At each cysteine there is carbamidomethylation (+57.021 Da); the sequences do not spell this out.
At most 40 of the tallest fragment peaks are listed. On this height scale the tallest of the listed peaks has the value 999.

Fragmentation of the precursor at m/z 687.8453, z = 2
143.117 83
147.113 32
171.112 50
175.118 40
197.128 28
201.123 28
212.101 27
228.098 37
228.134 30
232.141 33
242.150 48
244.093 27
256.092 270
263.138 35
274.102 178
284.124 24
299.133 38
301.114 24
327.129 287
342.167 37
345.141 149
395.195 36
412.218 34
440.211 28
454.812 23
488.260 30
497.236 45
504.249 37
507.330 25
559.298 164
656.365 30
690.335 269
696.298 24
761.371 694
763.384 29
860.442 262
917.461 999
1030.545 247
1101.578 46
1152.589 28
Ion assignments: 175.12 (y1 +R) | 232.14 (y2 +G) | 488.26 (y5 +NAA) | 559.30 (y6 +A) | 690.34 (y7 +M) | 761.37 (y8 +A) | 860.44 (y9 +V) | 917.46 (y10 +G) | 1030.55 (y11 +L) | 1101.58 (y12 +A) | 274.10 (b3 +DGT) | 345.14 (b4 +A) | 256.09 (b3-H2O) | 327.13 (b4-H2O) | 440.21 (b5-H2O) | 497.24 (b6-H2O) | 143.12 (internal LG-CO) | 171.11 (internal LG) | 228.13 (internal GVA) | 242.15 (internal ALG)
Match: DGTALGVAMANAAGR
Confidence: firm, 99%
Modifications: none | Elemental formula: C55H95N19O20S | Theoretical neutral mass: 1373.6721 Da | Mass error: +2.8 ppm | Intensity explained: 87% | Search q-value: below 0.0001 | Residues whose order the peaks leave open: D1-T3, N11-A13

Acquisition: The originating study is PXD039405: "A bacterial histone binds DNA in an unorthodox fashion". Sample conditions: organism: Bdellovibrio bacteriovorus; material: cells; extract: whole cell extract; method: Q Exactive, HCD, 120 min gradient. enzyme=trypsin. Fragmented by HCD.